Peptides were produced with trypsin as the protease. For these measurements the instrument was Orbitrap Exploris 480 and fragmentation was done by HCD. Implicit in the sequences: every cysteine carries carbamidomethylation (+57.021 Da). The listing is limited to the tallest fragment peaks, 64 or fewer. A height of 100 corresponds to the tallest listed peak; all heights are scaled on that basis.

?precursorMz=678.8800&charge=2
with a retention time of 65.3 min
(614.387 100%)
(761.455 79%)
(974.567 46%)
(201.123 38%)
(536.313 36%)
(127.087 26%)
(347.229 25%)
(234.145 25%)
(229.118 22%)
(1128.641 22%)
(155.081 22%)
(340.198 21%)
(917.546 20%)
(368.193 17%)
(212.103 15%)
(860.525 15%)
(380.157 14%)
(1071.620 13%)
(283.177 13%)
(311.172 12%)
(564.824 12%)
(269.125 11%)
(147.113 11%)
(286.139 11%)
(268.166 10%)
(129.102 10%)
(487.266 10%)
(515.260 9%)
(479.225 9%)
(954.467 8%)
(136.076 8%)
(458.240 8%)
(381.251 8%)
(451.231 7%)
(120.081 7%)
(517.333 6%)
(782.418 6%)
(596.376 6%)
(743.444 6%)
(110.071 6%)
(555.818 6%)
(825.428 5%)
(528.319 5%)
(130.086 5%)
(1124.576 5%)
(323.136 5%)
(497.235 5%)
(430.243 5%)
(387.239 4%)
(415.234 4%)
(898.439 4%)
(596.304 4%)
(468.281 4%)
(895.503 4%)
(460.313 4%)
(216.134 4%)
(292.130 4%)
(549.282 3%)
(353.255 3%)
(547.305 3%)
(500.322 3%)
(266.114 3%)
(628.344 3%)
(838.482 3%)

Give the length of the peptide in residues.
14 residues long.

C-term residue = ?
K, lysine.

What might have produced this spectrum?
VEGPGGVFPGILSK, probability 99%

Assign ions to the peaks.
imm(F) at 120.081, internal GP-CO at 127.087, y1-H2O at 129.102, y1-NH3 at 130.086, y1 at 147.113, internal GP at 155.081, a2 at 201.123, internal GPG at 212.103, y2-H2O at 216.134, b2 at 229.118, y2 at 234.145, internal PGI at 268.166, internal GPGG at 269.125, b3 at 286.139, internal PGGV at 311.172, y3 at 347.229, internal PGIL at 381.251, internal FPGI at 415.234, internal PGGVF at 458.240, y4 at 460.313, internal PGILS at 468.281, b6-H2O at 479.225, b6 at 497.235, y5 at 517.333, y11++ at 536.313, y12-H2O++ at 555.818, y12++ at 564.824, b7 at 596.304, y6-H2O at 596.376, y6 at 614.387, y7-H2O at 743.444, y7 at 761.455, y8 at 860.525, y9 at 917.546, y10 at 974.567, y11 at 1071.620, y12 at 1128.641
Another precursor seems to contribute: YAGIEYIAAMTR (2+), giving b3 at 292.130, y5 at 549.282, y7 at 825.428, y8 at 954.467, y10 at 1124.576